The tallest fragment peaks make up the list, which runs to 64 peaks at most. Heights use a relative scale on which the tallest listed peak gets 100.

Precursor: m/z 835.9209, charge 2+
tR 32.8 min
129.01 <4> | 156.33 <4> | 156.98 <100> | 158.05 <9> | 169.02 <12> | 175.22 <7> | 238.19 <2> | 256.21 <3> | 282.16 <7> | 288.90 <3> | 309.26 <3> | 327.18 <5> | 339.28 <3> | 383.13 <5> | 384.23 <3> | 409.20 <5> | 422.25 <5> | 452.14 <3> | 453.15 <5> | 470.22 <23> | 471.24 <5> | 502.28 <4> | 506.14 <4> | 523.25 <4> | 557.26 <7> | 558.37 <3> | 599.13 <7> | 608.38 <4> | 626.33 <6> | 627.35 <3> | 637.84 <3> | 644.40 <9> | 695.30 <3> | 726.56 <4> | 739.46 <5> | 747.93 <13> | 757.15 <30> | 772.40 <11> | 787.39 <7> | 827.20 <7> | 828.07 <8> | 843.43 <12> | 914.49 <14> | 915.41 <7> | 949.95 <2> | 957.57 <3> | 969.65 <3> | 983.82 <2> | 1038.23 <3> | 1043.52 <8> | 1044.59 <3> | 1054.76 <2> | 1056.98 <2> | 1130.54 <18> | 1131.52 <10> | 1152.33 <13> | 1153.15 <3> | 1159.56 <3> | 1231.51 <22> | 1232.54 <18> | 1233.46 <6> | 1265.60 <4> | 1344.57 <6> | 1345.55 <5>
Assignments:
- 156.98: y1-H2O+
- 175.22: y1+
- 238.19: b3-H2O+
- 256.21: b3+
- 309.26: b4-H2O+
- 327.18: b4+
- 453.15: y4-NH3+
- 470.22: y4+
- 471.24: y4+ M+1
- 523.25: b6-H2O+
- 557.26: y5+
- 558.37: y5+ M+1
- 626.33: y6-H2O+
- 644.40: y6+
- 739.46: b8-H2O+
- 747.93: y15-H2O++
- 757.15: y15++ or b8+
- 772.40: y7+
- 843.43: y8+
- 914.49: y9+
- 915.41: y9+ M+1
- 1043.52: y10+
- 1044.59: y10+ M+1
- 1130.54: y11+
- 1131.52: y11+ M+1
- 1231.51: y12+
- 1232.54: y12+ M+1
- 1344.57: y13+
- 1345.55: y13+ M+1
Best hit: GTPALTSEAAQSSPPTR - 99%
Modifications: none | Molecular formula: C69H115N21O27 | Bonds covered: 12 of 16 | Source protein: Ras-associating and dilute domain-containing protein (Radil, Q69Z89) | Residues: 223-239 | Measured neutral mass: 1669.827 Da

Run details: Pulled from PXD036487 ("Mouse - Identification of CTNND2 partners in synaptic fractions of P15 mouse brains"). The biological source of the sample is Mus musculus. Sample conditions: strain: Swiss; material: brain synaptic membrane fraction; time: postnatal day 15. The protease here was trypsin. Fragmentation: HCD; instrument: Orbitrap Fusion. Fragment masses are of low resolution, good to about 0.5 m/z.